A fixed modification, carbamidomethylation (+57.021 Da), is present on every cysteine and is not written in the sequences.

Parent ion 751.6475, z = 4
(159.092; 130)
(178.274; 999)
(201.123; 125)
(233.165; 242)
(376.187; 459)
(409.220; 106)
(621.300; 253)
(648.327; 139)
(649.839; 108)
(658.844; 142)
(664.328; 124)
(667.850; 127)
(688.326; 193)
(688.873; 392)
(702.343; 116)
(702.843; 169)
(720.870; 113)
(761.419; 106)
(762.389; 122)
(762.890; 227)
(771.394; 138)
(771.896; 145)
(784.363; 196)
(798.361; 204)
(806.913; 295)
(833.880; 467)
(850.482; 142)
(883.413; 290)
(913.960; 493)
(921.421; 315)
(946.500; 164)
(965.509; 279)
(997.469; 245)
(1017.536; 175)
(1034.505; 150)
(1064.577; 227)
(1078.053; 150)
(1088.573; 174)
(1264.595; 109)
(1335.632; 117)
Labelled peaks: immonium W = 159.092 | b12^2+ = 664.328 | b13^2+ = 720.870 | b14-18^2+ = 762.389 | b14^2+ = 771.394 | b14^2+ iso1 = 771.896 | b15^2+ = 806.913 | y6 = 850.482 | b17^2+ = 913.960 | y7 = 965.509 | y8 = 1064.577
Sequence: KIAEVDREGAEELTAVDIVDWYLLQK
ID confidence: 0.90
Runners-up: n/a
Mods: none
Calculated mass: 3002.5601 Da
Mass error: +0.3 ppm
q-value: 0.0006
Species: Saccharomyces cerevisiae
Another precursor seems to contribute: IFDLVAMEATELHYPDYAR (3+, m/z 752.03): b3 = 376.187 | y3 = 409.220 | y5 = 621.300 | y6 = 784.363 | y7 = 921.421 | y8 = 1034.505 | y10 = 1264.595 | y11 = 1335.632

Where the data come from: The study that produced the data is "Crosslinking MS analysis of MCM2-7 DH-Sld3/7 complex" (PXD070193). Taxonomy: Saccharomyces cerevisiae. Recorded for this sample: run type: fraction series; material: purified MCM2-7 double hexamer-Sld3/Sld7 protein complex; treatment: BS3 crosslinking; dose: 5 mM BS3; extract: tryptic peptides, size exclusion enriched crosslinked peptides; fraction: SEC fraction 9. Cleavage enzyme: trypsin. Analysis was carried out on Orbitrap Fusion Lumos.